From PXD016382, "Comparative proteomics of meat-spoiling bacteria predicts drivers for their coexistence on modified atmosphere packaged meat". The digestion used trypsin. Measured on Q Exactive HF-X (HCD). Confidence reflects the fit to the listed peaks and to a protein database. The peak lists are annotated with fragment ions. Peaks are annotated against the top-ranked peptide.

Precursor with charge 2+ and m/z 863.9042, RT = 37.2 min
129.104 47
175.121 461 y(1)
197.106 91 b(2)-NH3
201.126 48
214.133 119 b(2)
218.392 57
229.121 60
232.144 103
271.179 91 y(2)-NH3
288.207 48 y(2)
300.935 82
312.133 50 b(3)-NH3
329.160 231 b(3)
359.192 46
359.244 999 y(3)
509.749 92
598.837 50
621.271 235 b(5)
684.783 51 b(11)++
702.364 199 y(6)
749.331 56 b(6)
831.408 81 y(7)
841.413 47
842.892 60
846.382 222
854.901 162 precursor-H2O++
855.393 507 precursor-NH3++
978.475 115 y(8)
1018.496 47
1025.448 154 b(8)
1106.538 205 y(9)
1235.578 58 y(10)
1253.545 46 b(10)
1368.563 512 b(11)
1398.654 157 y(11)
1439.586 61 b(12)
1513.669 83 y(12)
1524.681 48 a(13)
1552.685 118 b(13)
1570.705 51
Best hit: GRDYEQFENNDALR (99%)
Error: +13.4 ppm; Intensity explained: 83%; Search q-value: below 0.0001; Protein: Deoxyadenosine kinase / Deoxyguanosine kinase (C122C_0436, A0A9Q3T044); Location: 144-157; Precursor neutral mass: 1725.794 Da; Residues the ladder does not order: G1-R2